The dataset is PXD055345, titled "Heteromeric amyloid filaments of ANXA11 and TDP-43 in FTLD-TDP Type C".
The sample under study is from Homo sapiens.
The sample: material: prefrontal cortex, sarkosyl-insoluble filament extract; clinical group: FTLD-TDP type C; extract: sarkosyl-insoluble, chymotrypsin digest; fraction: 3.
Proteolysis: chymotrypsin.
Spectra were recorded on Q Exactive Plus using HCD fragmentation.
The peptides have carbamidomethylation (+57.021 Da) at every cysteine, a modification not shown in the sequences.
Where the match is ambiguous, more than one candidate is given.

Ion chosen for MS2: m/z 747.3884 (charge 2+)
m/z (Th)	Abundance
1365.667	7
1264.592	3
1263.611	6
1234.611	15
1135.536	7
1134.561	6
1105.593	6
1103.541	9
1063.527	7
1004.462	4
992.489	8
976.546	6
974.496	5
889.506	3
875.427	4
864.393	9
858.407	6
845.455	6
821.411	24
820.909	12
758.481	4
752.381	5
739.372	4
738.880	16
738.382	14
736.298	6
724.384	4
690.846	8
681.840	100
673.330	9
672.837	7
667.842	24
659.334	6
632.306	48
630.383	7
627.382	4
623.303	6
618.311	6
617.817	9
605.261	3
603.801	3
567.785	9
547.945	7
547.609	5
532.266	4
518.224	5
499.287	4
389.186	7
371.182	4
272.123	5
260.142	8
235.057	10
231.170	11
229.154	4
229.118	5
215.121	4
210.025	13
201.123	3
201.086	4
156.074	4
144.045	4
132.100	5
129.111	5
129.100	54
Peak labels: 132.100 -> y_1+ +L, 231.170 -> y_2+ +V, 630.383 -> y_6+, 758.481 -> y_7+ +K, 889.506 -> y_8+ +M, 976.546 -> y_9+ +S, 1105.593 -> y_10+ +E, 617.817 -> y_11++ +E, 1365.667 -> y_12+ +M, 260.142 -> b_2+ +KM, 389.186 -> b_3+ +E, 518.224 -> b_4+ +E, 605.261 -> b_5+ +S, 736.298 -> b_6+ +M, 864.393 -> b_7+ +K, 992.489 -> b_8+ +K, 1063.527 -> b_9+ +A, 532.266 -> b_9++, 1134.561 -> b_10+ +A, 567.785 -> b_10++, 1263.611 -> b_11+ +E, 632.306 -> b_11++, 681.840 -> b_12++ +V, 623.303 -> b_11-H2O++, 672.837 -> b_12-H2O++, 673.330 -> b_12-NH3++, 738.382 -> prec-H2O++, 738.880 -> prec-NH3++, 201.086 -> internal-AE, 201.123 -> internal-EV-CO, 229.118 -> internal-EV, 272.123 -> internal-AAE
Candidate peptides:
1) KMEESMKKAAEVL 99%
PTMs: none
Monoisotopic mass: 1492.7629 Da
Precursor mass error: -0.5 ppm
Matched intensity: 56%
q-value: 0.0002
Order not shown by the fragments: none